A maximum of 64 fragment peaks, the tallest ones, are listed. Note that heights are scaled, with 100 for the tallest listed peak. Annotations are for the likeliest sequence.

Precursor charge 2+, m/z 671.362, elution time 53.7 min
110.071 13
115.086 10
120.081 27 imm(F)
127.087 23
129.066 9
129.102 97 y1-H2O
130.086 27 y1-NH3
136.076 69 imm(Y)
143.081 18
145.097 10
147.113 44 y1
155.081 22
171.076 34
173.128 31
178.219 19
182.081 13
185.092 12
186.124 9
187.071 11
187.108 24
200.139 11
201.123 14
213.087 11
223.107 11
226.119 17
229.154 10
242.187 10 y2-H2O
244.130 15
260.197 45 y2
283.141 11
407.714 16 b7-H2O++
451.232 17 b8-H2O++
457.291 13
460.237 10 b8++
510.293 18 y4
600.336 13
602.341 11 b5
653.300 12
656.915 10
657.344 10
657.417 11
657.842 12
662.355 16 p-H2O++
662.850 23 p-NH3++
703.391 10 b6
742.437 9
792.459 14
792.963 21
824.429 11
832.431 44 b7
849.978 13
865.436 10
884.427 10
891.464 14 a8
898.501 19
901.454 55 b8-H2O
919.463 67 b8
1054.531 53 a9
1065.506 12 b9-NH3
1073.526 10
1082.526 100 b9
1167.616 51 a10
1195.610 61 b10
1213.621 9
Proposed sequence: RIFANTESYLK
Match confidence: 0.99
Alternative assignments: none close
Share of listed intensity explained: 61%
Species: Homo sapiens
Neutral mass: 1340.709 Da

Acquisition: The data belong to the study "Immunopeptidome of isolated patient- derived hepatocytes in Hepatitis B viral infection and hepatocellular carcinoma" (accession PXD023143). Biological source: Homo sapiens. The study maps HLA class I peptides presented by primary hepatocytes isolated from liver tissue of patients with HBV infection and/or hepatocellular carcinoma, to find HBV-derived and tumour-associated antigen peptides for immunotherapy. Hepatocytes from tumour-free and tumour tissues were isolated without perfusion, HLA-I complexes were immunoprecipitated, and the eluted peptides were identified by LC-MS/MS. Experimental condition: extract: HLA-I bound peptides (immunoprecipitation). The peptides were not produced by a protease digestion step. How were the spectra acquired? On Orbitrap Fusion Lumos, using HCD.